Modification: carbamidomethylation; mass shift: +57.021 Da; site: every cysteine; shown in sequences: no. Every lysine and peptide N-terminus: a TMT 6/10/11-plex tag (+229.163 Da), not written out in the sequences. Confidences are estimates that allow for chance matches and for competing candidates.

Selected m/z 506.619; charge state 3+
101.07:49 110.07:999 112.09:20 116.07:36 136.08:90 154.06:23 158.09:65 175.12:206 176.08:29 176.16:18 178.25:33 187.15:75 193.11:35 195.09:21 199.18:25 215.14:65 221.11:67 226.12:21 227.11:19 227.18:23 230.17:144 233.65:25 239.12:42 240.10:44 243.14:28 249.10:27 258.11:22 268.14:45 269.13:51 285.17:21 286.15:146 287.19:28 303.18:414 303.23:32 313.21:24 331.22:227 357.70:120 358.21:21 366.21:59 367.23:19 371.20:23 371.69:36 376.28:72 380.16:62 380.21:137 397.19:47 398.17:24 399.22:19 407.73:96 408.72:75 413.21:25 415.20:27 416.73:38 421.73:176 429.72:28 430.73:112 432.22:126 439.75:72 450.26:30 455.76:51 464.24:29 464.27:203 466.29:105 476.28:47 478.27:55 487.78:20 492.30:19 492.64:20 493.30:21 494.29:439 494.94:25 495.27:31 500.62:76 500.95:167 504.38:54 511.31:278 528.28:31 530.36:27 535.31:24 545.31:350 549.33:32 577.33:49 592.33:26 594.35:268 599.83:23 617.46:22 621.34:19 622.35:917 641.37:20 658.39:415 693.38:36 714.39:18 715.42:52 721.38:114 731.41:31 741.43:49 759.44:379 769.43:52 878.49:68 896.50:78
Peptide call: TYQHTLLEQR
Posterior probability: 99%
PTMs: only the fixed ones
Elemental formula: C64[13C]4H109N18[15N]O20
Backbone bonds with an ion: 9 of 9
Species: Desulfitobacterium hafniense
Observed mass: 1516.835 Da
Order taken from the database: none
Annotated peaks: 101.07 = imm. Q, 110.07 = imm. H, 112.09 = imm. R-NH3, 136.08 = imm. Y, 158.09 = y_1-NH3, 175.12 = y_1, 187.15 = int TL-CO, 199.18 = int LL-CO, 215.14 = int TL, 221.11 = int HT-H2O, 227.18 = int LL, 230.17 = cleaved tag, 239.12 = int HT, 240.10 = int EQ-H2O, 243.14 = int LE, 258.11 = int EQ, 285.17 = y_2-H2O, 286.15 = y_2-NH3, 303.18 = y_2, 303.23 = a_1, 331.22 = b_1, 371.20 = b_4-H2O^2, 371.69 = b_4-NH3^2, 380.21 = b_4^2, 415.20 = y_3-NH3, 421.73 = b_5-H2O^2, 430.73 = b_5^2, 432.22 = y_3, 439.75 = y_7-H2O^2, 466.29 = a_2, 476.28 = b_2-H2O, 478.27 = b_6-H2O^2, 494.29 = b_2, 500.62 = prec-H2O^3, 528.28 = y_4-NH3, 545.31 = y_4, 594.35 = a_3, 622.35 = b_3, 641.37 = y_5-NH3, 658.39 = y_5, 741.43 = y_6-H2O, 759.44 = y_6, 878.49 = y_7-H2O, 896.50 = y_7

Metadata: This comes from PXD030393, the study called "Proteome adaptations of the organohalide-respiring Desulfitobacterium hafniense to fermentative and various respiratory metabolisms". Sample from Desulfitobacterium hafniense DCB-2. Sample conditions: strain: DCB-2; material: cells; extract: OFF-Gel peptide fraction; fraction: 09. Digested with trypsin. For these measurements the instrument was Orbitrap Fusion Lumos and fragmentation was done by HCD.